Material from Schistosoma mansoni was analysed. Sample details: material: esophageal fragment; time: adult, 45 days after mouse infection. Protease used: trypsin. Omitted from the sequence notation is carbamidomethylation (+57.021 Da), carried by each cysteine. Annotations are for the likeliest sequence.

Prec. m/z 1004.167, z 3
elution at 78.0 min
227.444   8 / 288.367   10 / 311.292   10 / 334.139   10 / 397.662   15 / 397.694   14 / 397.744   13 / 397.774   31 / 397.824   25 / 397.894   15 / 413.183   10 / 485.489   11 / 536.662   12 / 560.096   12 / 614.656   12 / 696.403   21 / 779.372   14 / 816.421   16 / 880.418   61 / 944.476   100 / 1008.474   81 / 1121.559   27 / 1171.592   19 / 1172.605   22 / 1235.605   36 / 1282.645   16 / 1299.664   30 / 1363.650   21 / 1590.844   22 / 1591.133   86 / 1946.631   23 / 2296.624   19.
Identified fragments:
- y6, 779.372
- y7 +T, 880.418
- y8 +Q, 1008.474
- y9 +I, 1121.559
- y10 +N, 1235.605
- y11 +Q, 1363.650
- b7, 696.403
- y7-CH4SO, 816.421
- y8-CH4SO, 944.476
- y11-CH4SO, 1299.664
- internal GEF, 334.139
Likeliest peptide: VKNSPGIIGEFMCTIQNIQTTM[Oxidation]NIER
Estimated confidence: highly likely, 90%
Lower-ranked matches: none close
Mods: oxidation on M22 | Calculated mass: 3009.4722 Da | Share of listed intensity explained: 51% | Bonds covered: 7 of 25 | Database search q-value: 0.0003 | Observed mass: 3009.479 Da | Order taken from the database: V1-I7, I8-I15, T21-R26